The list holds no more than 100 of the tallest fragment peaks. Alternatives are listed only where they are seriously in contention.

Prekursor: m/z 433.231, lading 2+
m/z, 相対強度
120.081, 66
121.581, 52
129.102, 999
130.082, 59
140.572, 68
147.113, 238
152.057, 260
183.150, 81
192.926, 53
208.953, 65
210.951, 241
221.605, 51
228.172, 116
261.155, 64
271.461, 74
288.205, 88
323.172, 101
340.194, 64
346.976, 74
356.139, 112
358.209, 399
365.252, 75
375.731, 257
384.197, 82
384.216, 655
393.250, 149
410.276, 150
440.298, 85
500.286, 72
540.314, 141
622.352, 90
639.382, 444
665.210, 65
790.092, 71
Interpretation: KVS(ph)LPNK
Conf.: high
Mods: phosphorylation on S3
Calculated monoisotopic mass: 864.4470 Da
Bonds covered: 4 of 6
Organism: Homo sapiens
Precursor neutral mass: 864.447 Da
Fragment assignments: 129.102 -> y1-H2O; 639.382 -> y6-H3PO4; 358.209 -> y3; 147.113 -> y1; 410.276 -> b4-H3PO4; 540.314 -> y5-H3PO4; 228.172 -> b2; 261.155 -> y2

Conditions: Sample origin: Homo sapiens. Sample details: strain: Nalm-6; material: leukaemia cells isolated from co-culture; health: acute lymphoblastic leukaemia; medium: RPMI 1640 with 10% FBS; extract: phosphopeptides (TiO2 enrichment). The protein sample was treated with trypsin for digestion. Acquired on Q Exactive.